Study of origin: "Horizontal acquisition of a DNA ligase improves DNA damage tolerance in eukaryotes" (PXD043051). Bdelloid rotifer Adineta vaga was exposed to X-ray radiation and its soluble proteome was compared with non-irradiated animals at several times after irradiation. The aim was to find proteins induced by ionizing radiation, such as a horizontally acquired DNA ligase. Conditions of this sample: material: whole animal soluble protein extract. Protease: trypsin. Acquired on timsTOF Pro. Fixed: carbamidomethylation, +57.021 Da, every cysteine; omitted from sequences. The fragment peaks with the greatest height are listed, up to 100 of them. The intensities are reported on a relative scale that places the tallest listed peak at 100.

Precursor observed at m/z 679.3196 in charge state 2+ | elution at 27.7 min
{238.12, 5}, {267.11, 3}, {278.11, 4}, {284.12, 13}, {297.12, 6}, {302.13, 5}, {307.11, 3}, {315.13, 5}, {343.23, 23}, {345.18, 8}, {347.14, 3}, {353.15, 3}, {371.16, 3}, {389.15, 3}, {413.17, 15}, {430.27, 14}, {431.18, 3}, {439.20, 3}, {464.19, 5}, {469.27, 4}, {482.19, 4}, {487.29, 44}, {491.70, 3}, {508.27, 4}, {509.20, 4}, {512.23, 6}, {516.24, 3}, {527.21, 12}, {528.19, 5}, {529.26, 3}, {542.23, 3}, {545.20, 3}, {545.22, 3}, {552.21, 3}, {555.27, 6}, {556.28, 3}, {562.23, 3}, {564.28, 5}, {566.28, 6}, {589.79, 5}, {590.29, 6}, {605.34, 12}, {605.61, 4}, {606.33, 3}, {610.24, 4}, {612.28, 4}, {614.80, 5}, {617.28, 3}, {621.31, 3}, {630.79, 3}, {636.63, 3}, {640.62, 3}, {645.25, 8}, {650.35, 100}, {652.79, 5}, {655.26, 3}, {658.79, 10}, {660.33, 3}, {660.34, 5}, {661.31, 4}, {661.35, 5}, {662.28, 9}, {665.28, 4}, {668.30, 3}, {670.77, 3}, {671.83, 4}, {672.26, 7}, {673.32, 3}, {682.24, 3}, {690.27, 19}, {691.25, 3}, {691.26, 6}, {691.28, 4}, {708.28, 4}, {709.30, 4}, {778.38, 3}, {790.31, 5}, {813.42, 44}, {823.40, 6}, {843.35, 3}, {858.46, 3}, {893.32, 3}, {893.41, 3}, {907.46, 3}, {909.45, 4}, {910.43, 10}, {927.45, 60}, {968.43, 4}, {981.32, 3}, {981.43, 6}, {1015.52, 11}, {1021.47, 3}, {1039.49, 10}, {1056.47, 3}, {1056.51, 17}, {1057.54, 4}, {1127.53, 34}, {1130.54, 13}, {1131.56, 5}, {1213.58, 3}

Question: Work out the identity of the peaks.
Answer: 650.35 = y6, 927.45 = y8, 487.29 = y5, 813.42 = y7, 1127.53 = y10, 343.23 = y3, 690.27 = b6-H2O, 1056.51 = y9, 413.17 = b4-H2O, 430.27 = y4, 284.12 = b3-H2O, 527.21 = b5-H2O, 910.43 = y8-NH3, 1039.49 = y9-NH3, 555.27 = y10-H2O++, 297.12 = int(AEN-H2O), 528.19 = b5-NH3, 302.13 = b3, 315.13 = int(AEN), 564.28 = y10++, 614.80 = y11++, 469.27 = y5-H2O, 708.28 = b6, 278.11 = int(NY), 909.45 = y8-H2O, 431.18 = b4, 691.25 = b6-NH3, 545.22 = b5

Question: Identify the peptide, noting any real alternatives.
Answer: ETAENYYGSPVK
Confidence in the match: 99%